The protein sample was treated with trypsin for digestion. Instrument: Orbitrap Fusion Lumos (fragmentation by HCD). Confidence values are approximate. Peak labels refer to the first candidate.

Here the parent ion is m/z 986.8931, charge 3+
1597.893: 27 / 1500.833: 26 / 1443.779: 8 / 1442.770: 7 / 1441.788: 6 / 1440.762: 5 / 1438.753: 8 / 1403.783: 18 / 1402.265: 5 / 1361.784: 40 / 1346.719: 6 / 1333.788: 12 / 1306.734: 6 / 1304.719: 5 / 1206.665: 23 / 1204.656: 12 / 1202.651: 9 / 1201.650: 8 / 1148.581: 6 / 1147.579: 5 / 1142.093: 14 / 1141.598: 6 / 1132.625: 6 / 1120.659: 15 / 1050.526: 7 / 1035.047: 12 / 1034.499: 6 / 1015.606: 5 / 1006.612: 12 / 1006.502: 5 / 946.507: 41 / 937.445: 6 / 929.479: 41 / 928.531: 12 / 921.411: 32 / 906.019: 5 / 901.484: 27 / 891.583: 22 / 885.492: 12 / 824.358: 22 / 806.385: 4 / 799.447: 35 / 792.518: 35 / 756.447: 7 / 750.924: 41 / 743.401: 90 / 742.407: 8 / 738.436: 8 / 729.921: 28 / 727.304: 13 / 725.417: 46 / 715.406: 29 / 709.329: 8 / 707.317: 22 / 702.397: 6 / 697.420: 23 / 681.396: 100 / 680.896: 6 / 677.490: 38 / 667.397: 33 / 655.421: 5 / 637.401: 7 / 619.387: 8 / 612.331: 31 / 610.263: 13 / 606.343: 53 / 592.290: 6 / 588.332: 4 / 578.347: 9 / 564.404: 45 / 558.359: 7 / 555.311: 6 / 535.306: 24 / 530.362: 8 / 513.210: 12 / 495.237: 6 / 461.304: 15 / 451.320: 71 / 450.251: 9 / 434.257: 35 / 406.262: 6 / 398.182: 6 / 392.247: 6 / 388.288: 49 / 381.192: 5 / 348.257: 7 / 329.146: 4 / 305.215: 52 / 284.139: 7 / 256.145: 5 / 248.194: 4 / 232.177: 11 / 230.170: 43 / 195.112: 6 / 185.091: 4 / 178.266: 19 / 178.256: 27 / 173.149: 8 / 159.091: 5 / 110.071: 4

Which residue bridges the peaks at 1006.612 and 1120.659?
The match is asparagine (N): gap 114.047, residue mass 114.043.

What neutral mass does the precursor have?
Result 2957.657 Da; calc: (m/z − 1.00728) × 3.

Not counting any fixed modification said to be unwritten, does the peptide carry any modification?
Yes, namely a TMTpro tag on the N-terminus, a TMTpro tag on K6 and a TMTpro tag on K17.

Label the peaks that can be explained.
y1 +K[TMTpro] at 451.320, y2 +L at 564.404, y3 +I at 677.490, y4 +D at 792.518, y5 +V at 891.583, y6 +D at 1006.612, y7 +N at 1120.659, y8 +W at 1306.734, y9 +P at 1403.783, y9++ at 702.397, y10 +P at 1500.833, y10++ at 750.924, y11 +P at 1597.893, y11++ at 799.447, y12++ +K[TMTpro] at 1015.606, b1 +[TMTpro]-E at 434.257, b2 +T at 535.306, b3 +A at 606.343, b4 +H at 743.401, b5 +W at 929.479, b6 +K[TMTpro] at 1361.784, b6++ at 681.396, b7++ +P at 729.921, b14++ at 1141.598, y10-NH3++ at 742.407, b3-H2O at 588.332, a1 at 406.262, a3 at 578.347, a4 at 715.406, a5 at 901.484, a6 at 1333.788, internal PP at 195.112, internal PW-CO at 256.145, internal PW at 284.139, internal NDV at 329.146, internal PPW at 381.192, internal PWN at 398.182, internal PPWN at 495.237, internal PWND at 513.210, internal K[TMTpro]P at 530.362, internal PPPWN at 592.290, internal PPWND at 610.263, internal WK[TMTpro] at 619.387, internal PPPWND at 707.317, internal PPWNDV at 709.329, internal PWNDVD at 727.304, internal HWK[TMTpro] at 756.447, imm(H) at 110.071, imm(W) at 159.091, whole tag at 305.215, b14++ isotope at 1142.093

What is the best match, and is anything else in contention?
[TMTpro]-ETAHWK[TMTpro]PPPWNDVDILK[TMTpro] (confidence 0.99)

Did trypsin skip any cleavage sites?
It has none.

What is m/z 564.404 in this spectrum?
m/z 564.404 is y2: the last 2 residues (LK), charge 1+.

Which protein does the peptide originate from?
NADH dehydrogenase [ubiquinone] iron-sulfur protein 2, mitochondrial (Ndufs2, Q91WD5), residues 57 to 73.

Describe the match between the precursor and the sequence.
The calculated m/z equals 986.8934; accordingly, the error equals -0.3 ppm.